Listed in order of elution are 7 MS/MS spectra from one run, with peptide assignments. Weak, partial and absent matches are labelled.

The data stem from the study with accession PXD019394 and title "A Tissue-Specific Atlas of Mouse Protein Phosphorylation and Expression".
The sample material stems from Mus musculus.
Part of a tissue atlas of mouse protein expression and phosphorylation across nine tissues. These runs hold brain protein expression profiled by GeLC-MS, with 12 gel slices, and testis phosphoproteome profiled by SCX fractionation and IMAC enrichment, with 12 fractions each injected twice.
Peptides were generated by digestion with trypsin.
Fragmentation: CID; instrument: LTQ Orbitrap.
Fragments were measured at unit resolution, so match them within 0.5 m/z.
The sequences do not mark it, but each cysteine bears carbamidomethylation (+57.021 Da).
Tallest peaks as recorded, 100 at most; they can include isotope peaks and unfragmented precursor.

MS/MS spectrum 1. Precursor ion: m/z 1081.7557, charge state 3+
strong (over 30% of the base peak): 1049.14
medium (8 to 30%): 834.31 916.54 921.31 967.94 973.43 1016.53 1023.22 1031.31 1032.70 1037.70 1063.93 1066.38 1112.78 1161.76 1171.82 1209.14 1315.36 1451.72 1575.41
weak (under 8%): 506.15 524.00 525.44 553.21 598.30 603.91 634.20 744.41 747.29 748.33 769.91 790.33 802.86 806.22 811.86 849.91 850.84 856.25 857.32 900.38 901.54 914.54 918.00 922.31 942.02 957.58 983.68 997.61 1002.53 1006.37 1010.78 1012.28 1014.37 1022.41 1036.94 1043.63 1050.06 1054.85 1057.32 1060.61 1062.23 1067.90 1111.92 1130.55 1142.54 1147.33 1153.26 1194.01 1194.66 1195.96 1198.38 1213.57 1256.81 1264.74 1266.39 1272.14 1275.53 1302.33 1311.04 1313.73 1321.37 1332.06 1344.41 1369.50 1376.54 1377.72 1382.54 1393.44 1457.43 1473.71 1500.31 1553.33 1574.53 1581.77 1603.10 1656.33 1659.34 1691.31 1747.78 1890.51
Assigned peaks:
506.15,y4
634.20,y5
747.29,y6
834.31,y7
901.54,b15-H3PO4^2
921.31,y8
922.31,y8+i
1006.37,b8-H2O
1031.31,b17-H3PO4^2
1049.14,precursor-H3PO4^3
1066.38,y9-H2O
1112.78,b18-H3PO4^2
1161.76,b18^2
1194.01,y19^2
1213.57,y10
1321.37,y21^2
1369.50,b22^2
1451.72,b24-H3PO4^2
Possible identities: {"LEETEVRS(+79.97)VAS(+79.97)NQS(+79.97)EMEYSSLQDM(+15.99)PK": "65%", "LEET(+79.97)EVRSVAS(+79.97)NQS(+79.97)EMEYSSLQDM(+15.99)PK": "10%", "LEET(+79.97)EVRS(+79.97)VASNQS(+79.97)EMEYSSLQDM(+15.99)PK": "5%"}

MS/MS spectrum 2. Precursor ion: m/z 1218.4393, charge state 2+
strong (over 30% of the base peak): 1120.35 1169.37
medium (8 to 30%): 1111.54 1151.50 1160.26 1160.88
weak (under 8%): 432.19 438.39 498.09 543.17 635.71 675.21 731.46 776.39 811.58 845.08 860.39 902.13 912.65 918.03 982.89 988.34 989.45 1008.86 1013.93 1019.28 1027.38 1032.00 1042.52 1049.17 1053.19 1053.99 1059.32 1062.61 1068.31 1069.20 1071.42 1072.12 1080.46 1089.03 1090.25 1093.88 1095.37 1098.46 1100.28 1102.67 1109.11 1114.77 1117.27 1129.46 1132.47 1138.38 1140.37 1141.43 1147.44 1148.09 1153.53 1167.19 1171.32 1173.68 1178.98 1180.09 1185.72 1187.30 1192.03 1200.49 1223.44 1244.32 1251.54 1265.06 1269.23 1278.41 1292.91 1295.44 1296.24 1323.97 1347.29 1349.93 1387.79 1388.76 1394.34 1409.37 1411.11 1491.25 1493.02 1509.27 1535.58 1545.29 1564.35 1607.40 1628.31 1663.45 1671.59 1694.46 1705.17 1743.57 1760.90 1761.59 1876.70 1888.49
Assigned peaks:
731.46,y6
1027.38,y8
1042.52,y9-H3PO4
1068.31,y18-H3PO4^2
1089.03,y17^2
1111.54,y19-H3PO4^2
1117.27,y18^2
1140.37,y9
1141.43,y9+i
1160.88,y19^2
1169.37,precursor-H3PO4^2
1607.40,b14-H3PO4
1663.45,y14-H3PO4
1761.59,y14
Possible identities: {"DSGNWDTS(+79.97)GS(+79.97)ELS(+79.97)EGELEKR": "40%", "DSGNWDT(+79.97)S(+79.97)GSELS(+79.97)EGELEKR": "35%", "DSGNWDT(+79.97)SGS(+79.97)ELS(+79.97)EGELEKR": "20%"}

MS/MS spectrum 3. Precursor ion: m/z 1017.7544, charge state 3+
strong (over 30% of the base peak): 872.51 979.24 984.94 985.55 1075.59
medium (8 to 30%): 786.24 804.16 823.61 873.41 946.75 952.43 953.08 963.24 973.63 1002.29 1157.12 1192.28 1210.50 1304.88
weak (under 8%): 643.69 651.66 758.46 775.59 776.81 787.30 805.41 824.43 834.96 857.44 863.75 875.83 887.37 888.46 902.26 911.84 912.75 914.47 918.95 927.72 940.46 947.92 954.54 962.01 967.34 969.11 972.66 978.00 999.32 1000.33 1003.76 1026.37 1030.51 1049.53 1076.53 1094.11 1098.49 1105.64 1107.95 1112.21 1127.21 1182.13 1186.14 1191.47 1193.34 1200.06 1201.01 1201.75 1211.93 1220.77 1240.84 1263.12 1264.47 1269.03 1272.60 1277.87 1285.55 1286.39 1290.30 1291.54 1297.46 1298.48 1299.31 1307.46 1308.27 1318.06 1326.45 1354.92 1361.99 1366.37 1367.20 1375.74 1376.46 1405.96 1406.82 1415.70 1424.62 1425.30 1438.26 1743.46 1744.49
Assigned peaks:
758.46,y7
804.16,b7-H3PO4
823.61,y16-H3PO4^2 or y15^2
834.96,b14-H3PO4^2
872.51,y16^2
887.37,y8
888.46,y8+i
902.26,b7
963.24,y17^2
984.94,precursor-H3PO4^3
999.32,b8
1002.29,y9
1075.59,y19^2
1098.49,b19-H3PO4^2
1157.12,y20^2
1210.50,b10-H3PO4
1285.55,y12
1304.88,y22^2
1307.46,b11-H3PO4
Possible identities: {"EAQDKS(+79.97)YPQT(+79.97)PPPS(+79.97)PSVDEPNMLVGK": "75%", "EAQDKSY(+79.97)PQT(+79.97)PPPS(+79.97)PSVDEPNMLVGK": "5%"}

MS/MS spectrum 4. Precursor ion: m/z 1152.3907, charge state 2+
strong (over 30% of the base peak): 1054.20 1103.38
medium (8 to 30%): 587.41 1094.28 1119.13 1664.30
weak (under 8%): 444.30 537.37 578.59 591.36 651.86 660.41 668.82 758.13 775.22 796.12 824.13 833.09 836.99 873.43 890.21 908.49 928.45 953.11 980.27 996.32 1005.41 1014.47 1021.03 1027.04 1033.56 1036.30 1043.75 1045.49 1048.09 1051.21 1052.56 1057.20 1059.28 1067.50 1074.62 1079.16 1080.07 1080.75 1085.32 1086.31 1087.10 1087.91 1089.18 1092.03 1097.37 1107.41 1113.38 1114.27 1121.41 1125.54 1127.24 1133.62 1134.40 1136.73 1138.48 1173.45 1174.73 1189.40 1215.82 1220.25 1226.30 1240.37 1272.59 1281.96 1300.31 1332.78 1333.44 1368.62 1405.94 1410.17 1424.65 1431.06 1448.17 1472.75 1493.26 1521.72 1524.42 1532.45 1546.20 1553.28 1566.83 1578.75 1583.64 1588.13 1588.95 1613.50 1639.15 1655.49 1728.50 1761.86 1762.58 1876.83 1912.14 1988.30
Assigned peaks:
444.30,y4
660.41,y6-H3PO4
775.22,y7-H3PO4
796.12,b7
1051.21,b10-H3PO4
1103.38,precursor-H3PO4^2
1226.30,y10
1333.44,b12-H3PO4
1546.20,b13
Possible identities: {"LPYSDGYS(+79.97)DAS(+79.97)DDS(+79.97)FPEAK": "65%", "LPYS(+79.97)DGYSDAS(+79.97)DDS(+79.97)FPEAK": "20%"}

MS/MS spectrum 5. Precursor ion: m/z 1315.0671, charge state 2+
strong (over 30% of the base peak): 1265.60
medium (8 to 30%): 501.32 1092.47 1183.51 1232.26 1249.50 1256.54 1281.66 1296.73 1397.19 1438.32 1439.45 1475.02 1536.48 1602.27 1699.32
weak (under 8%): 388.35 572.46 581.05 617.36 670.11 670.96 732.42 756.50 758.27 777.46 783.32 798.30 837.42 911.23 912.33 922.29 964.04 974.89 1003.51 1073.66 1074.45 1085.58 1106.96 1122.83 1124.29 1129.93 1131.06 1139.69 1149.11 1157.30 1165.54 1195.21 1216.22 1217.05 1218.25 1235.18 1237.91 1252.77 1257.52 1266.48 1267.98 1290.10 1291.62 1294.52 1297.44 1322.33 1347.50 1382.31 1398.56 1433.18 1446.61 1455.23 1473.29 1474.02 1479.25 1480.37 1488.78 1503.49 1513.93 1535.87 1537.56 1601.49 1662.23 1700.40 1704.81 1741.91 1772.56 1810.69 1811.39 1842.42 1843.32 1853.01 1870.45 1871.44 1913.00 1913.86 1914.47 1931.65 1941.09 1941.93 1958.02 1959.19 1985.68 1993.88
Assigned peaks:
388.35,y4
501.32,y5
572.46,y6
617.36,b6
758.27,y8
783.32,b8-H2O
1085.58,y11-H3PO4
1092.47,b10
1183.51,y11
1249.50,y23-H2O^2 or y23-NH3^2
1265.60,precursor-H3PO4^2
1294.52,y12-H2O
1347.50,b13-H3PO4
1438.32,y14-H3PO4
1439.45,y14-H3PO4+i
1536.48,y14
1537.56,y14+i
1601.49,y15-H3PO4
1699.32,y15
1700.40,y15+i
1772.56,b16-H3PO4
1913.86,y18-H3PO4
1985.68,b17
Possible identities: {"LSAITMALQYGS(+79.97)ES(+79.97)EEDAALAAAR isolated at M+1": "99%"}
Molecular formula: C104H172N28O45P2S
Residues whose order the peaks leave open: L1-M6, A7-Q9, G11-E13, S14-E16, A21-R24

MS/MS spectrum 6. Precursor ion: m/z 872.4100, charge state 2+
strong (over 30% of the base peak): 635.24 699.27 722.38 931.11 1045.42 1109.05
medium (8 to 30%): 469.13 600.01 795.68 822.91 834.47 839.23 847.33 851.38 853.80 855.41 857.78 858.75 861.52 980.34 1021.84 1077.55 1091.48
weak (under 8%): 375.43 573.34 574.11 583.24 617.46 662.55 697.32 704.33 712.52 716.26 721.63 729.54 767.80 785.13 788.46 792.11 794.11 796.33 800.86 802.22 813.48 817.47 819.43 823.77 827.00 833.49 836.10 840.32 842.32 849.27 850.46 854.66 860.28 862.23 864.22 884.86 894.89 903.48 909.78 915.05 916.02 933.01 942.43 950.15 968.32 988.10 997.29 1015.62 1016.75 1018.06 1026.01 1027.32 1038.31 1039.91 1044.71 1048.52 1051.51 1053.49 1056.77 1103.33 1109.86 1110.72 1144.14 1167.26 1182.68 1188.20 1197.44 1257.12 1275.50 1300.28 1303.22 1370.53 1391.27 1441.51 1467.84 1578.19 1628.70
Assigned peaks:
469.13,b4
583.24,b5-NH3
600.01,b5
635.24,y5
699.27,b6
722.38,y6
842.32,b7-NH3
1027.32,y8-H2O
1045.42,y8
1091.48,b9-H2O
1275.50,y10
1441.51,y12-H2O
Possible identities: {"(+43.01)-IQLAMVCYSPDFEK": "40%"}

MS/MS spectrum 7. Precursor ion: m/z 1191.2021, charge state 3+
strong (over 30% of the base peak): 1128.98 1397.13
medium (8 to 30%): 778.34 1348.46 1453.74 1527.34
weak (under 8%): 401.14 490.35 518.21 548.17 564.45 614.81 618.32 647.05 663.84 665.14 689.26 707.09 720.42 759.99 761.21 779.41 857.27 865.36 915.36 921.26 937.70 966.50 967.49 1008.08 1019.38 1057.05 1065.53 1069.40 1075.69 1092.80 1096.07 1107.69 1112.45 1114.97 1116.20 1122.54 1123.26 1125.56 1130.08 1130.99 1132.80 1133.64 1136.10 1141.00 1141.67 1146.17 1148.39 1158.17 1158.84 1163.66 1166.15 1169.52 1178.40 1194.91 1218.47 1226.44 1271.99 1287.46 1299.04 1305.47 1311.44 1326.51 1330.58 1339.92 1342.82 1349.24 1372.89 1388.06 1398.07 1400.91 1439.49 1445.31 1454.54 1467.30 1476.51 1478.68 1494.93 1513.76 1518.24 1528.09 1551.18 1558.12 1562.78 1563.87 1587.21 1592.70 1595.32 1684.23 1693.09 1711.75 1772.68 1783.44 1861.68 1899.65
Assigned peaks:
663.84,y11^2
665.14,b6
778.34,b7
779.41,b7+i
921.26,y8-H3PO4
1019.38,y8
1128.98,y28^3
1326.51,y11
1348.46,y22^2
1397.13,y23^2
1439.49,y12
1453.74,y24^2
1527.34,y25^2
1558.12,b27-H3PO4^2
1562.78,y26^2
Possible identities: {"DAPYAFLPSWYVETM(+15.99)TQDLPPLSKT(+79.97)PS(+79.97)PKD isolated at M+1": "50%", "DAPYAFLPSWYVETM(+15.99)TQDLPPLS(+79.97)KTPS(+79.97)PKD isolated at M+1": "30%", "DAPYAFLPSWYVETM(+15.99)TQDLPPLS(+79.97)KT(+79.97)PSPKD isolated at M+1": "15%"}